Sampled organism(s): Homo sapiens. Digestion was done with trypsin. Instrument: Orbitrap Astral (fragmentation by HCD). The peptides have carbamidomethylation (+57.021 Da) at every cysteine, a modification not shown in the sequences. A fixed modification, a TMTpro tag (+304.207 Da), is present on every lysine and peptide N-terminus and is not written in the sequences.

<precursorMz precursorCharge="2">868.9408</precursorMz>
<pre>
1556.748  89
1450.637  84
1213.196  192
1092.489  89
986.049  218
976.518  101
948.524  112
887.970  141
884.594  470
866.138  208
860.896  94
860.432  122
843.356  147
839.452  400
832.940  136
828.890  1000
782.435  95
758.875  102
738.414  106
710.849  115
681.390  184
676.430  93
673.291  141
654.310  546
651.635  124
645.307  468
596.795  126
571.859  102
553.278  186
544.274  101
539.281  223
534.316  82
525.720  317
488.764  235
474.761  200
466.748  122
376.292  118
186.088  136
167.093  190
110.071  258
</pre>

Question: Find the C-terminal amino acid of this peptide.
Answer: Leucine or isoleucine (L/I).

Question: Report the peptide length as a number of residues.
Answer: It contains 13 residues.

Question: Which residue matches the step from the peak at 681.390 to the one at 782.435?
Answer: The residue matching the gap of 101.045 is threonine (T), residue mass 101.048.

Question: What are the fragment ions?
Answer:
  110.071 imm(H)
  488.764 b(6)++
  534.316 b(2)
  544.274 b(7)-H2O++
  553.278 b(7)++
  596.795 b(8)++
  645.307 b(9)-H2O++
  654.310 b(9)++
  681.390 b(3)
  710.849 b(10)++
  758.875 b(11)-H2O++
  782.435 b(4)
  839.452 b(5)
  860.432 prec-NH3++
  976.518 b(6)

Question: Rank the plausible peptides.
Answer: QTFTGHESDINAI
Confidence: 0.99

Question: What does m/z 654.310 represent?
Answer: At m/z 654.310 the ion is b(9)++, which denotes the first 9 residues (QTFTGHESD), charge 2+.

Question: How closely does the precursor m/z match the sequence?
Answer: Theoretical m/z = 868.9424, thus error = -1.8 ppm.